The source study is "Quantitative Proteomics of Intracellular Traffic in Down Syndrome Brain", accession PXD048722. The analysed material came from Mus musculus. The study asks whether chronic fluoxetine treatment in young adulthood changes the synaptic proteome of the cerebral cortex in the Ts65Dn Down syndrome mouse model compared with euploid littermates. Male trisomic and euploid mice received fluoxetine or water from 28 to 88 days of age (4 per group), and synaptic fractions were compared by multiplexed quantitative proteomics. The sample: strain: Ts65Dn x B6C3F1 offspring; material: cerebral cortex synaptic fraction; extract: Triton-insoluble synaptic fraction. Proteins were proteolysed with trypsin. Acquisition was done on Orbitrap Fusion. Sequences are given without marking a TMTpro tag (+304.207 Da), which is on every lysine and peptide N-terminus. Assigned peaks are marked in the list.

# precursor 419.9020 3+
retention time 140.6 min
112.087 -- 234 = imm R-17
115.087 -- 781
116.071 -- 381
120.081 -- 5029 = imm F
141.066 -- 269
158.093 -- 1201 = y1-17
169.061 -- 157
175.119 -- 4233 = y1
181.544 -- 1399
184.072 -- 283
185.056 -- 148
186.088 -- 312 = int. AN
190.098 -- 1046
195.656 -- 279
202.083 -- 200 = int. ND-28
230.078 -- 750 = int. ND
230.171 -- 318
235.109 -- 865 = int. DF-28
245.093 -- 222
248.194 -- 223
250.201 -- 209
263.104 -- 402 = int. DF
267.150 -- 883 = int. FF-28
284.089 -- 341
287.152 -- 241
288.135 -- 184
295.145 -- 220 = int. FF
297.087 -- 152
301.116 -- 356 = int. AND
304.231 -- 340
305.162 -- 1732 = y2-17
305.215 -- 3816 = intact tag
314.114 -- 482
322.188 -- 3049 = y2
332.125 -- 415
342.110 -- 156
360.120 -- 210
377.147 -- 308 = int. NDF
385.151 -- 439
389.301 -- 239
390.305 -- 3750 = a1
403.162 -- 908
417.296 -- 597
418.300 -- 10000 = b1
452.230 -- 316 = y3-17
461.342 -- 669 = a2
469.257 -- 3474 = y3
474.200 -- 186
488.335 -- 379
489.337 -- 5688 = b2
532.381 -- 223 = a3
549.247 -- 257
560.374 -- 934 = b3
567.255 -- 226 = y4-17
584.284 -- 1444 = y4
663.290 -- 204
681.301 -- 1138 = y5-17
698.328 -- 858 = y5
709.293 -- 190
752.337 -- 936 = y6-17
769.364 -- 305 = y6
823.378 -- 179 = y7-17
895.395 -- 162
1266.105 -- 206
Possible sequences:
1. LAANDFFR: 99%
PTMs: only the fixed ones
Elemental formula: C52[13C]7H89N13[15N]2O15
Theoretical neutral mass: 1256.6838 Da
Mass error: +0.3 ppm
Share of listed intensity explained: 82%